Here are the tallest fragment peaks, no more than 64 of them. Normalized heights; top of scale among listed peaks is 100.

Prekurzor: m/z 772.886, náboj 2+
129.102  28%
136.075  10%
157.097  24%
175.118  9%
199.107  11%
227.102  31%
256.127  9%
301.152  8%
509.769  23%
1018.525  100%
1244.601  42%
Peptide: GVGSPEPGPTASYLGR - highly likely, 90%
Formula: C67H105N19O23
Matched intensity: 86%
Bonds covered: 4 of 15
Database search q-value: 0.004
Source protein: Palmitoyltransferase (ZDHHC5, G7ND99)
Position in protein: 618-633
Taxon: Macaca mulatta
Measured neutral mass: 1543.757 Da
Residues the ladder does not order: G1-V2, G3-S4, P5-E6, P7-G15
Peaks accounted for:
129.102  28% a2+
136.075  10% imm(Y)
157.097  24% b2+
175.118  9% y1+
199.107  11% internal PT
227.102  31% internal PE
256.127  9% internal GPT
301.152  8% b4+
509.769  23% y10++
1018.525  100% y10+
1244.601  42% ?

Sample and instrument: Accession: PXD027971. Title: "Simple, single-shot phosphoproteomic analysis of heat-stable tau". The study covers Macaca mulatta and Rattus norvegicus. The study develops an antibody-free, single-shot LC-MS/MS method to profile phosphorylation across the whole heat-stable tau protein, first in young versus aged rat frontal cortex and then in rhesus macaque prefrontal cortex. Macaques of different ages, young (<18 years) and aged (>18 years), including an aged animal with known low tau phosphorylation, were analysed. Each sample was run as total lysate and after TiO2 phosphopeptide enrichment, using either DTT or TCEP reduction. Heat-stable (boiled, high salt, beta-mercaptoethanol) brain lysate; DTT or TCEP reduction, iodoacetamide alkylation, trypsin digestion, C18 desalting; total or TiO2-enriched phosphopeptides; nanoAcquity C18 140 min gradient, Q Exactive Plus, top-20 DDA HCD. Conditions of this sample: material: dorsolateral prefrontal cortex; time: 7 years of age; age group: young; extract: heat-stable fraction, total lysate (unenriched). Enzyme used for proteolysis: trypsin.